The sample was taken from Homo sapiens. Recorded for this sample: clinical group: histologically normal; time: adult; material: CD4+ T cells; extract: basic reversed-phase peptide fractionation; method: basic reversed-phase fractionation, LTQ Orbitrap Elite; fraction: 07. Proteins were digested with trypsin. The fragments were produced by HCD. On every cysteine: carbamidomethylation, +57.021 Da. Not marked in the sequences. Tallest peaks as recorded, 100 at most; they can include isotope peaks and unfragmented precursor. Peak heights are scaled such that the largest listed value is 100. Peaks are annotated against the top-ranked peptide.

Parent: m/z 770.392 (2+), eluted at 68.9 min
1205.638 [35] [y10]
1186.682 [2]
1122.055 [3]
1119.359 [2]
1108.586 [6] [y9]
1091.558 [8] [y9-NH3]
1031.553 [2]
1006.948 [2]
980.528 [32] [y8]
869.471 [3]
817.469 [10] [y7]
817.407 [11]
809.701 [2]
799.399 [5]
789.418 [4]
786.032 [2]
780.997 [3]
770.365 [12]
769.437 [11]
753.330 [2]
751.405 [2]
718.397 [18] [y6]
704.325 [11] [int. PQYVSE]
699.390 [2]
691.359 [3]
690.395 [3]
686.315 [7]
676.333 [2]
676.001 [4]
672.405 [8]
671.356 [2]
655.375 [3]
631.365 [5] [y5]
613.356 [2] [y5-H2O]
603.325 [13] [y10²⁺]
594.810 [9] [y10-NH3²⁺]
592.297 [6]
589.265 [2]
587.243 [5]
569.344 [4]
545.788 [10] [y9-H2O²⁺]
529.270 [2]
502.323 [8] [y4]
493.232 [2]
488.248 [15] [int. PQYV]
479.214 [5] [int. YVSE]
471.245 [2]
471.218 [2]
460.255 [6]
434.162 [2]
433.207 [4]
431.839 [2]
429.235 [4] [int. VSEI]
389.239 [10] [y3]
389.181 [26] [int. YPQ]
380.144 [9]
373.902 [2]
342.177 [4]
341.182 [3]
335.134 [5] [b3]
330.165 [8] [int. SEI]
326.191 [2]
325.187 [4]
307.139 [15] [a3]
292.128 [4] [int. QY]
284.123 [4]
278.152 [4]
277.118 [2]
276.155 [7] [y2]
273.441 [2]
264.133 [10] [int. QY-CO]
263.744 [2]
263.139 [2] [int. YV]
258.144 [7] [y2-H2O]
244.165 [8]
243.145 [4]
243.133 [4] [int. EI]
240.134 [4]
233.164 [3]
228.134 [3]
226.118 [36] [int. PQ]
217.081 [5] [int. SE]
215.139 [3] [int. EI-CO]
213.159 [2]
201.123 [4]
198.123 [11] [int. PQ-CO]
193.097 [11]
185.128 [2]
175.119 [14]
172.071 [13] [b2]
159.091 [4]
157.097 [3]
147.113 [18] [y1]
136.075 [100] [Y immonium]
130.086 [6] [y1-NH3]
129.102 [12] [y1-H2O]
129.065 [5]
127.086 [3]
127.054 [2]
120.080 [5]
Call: (+43.01)-AGYPQYVSEILEK
Confidence: 0.99
Close rivals: none in contention
Mods: carbamylation on the N-terminus | Elemental formula: C70H106N16O23 | Explained intensity: 66% | Cleavages seen: 11 of 12 | Source protein: Leucine-rich PPR motif-containing protein, mitochondrial (LRPPRC, P42704) | Protein positions: 315-327 | Species: Homo sapiens | Neutral mass: 1538.769 Da | Order taken from the database: A1-G2